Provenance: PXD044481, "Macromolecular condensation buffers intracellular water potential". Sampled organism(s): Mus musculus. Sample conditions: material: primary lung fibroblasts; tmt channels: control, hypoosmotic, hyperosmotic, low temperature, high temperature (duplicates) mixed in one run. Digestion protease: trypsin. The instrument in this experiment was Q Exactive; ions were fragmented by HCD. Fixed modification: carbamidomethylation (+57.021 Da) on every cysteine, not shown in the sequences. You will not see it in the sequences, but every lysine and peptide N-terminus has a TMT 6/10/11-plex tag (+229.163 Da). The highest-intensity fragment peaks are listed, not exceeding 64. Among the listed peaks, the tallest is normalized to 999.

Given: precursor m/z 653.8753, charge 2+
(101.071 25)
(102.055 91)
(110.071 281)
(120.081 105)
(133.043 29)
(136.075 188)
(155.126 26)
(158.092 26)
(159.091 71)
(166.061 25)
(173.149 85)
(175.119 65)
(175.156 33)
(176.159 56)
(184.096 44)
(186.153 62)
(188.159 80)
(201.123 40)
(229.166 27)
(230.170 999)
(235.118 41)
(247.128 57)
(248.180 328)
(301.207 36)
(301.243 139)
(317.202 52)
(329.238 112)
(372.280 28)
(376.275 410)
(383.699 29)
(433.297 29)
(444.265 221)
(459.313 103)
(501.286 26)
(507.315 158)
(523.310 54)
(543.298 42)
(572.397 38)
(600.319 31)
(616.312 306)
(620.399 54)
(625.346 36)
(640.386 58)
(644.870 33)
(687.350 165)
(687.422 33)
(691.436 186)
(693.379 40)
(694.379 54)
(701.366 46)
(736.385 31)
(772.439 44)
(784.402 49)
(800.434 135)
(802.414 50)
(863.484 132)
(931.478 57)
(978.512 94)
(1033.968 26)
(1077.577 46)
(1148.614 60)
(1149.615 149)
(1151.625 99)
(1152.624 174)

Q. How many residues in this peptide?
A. 8 residues long.

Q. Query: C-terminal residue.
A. That is lysine (K).

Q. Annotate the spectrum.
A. 230.170: whole tag, 301.243: a1, 329.238: b1, 376.275: y1, 444.265: b2, 501.286: b3, 507.315: y2, 616.312: b4, 620.399: y3, 644.870: parent-H2O(2+), 687.350: b5, 691.436: y4, 772.439: a6, 800.434: b6, 863.484: y6, 931.478: b7, 978.512: y7

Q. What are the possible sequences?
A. VDGDALMK (99%)